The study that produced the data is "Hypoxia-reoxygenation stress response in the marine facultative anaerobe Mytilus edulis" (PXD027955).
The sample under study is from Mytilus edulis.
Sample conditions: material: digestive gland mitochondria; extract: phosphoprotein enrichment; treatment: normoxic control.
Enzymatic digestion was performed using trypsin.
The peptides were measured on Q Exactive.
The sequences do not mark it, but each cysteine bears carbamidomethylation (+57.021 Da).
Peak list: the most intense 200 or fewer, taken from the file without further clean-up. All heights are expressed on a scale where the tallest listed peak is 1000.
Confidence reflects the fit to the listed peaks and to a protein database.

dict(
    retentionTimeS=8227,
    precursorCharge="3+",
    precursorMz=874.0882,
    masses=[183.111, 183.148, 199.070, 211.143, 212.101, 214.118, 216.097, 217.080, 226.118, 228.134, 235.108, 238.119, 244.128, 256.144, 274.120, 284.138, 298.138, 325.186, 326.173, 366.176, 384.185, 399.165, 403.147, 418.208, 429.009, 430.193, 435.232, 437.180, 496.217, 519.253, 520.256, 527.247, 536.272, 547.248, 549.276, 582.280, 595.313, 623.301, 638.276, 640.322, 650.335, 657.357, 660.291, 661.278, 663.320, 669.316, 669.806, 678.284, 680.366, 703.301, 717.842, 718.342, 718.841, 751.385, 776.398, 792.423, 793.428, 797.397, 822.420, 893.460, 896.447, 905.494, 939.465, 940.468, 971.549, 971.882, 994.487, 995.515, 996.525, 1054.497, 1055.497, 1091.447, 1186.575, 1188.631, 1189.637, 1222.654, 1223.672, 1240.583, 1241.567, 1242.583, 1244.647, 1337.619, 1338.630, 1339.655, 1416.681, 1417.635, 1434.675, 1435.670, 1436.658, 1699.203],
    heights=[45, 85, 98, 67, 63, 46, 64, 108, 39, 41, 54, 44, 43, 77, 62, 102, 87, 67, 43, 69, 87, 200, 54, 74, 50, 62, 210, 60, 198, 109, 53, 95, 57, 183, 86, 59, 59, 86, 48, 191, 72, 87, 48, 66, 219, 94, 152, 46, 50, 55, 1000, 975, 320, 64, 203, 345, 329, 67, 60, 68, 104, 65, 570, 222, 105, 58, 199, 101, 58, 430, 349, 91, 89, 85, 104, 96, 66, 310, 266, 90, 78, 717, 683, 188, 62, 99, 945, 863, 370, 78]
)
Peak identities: y3 = 435.232 | y4 = 549.276 | y5 = 663.320 | y6 = 776.398 | y7 = 939.465 | y8 = 1054.497 | y9 = 1240.583 | y10 = 1337.619 | y10++ = 669.316 | y11 = 1434.675 | y11++ = 717.842 | b2 = 217.080 | b4 = 430.193 | b5 = 527.247 | b6 = 640.322 | b11 = 1186.575 | y3-NH3 = 418.208 | y11-H2O = 1416.681 | y11-NH3 = 1417.635 | b2-H2O = 199.070 | b3-H2O = 298.138 | b6-NH3 = 623.301 | int(PL-CO) = 183.148 | int(PL) = 211.143 | int(NP) = 212.101 | int(VN) = 214.118 | int(SQ) = 216.097 | int(IN) = 228.134 | int(PW-CO) = 256.144 | int(PW) = 284.138 | int(NPL) = 325.186 | int(PASQ) = 384.185 | int(PWD) = 399.165 | int(PPWD) = 496.217 | int(PASQY) = 547.248 | y11++ iso1 = 718.342 | y11++ iso2 = 718.841 | y7 iso1 = 940.468 | y8 iso1 = 1055.497 | y10 iso1 = 1338.630 | y11 iso1 = 1435.670
Best hit: DTVNPLPASQYPPWDYINNPYR (99%)
Mods: none | Chemical formula: C121H170N30O36 | Calculated mass: 2619.2394 Da | Mass error: +1.3 ppm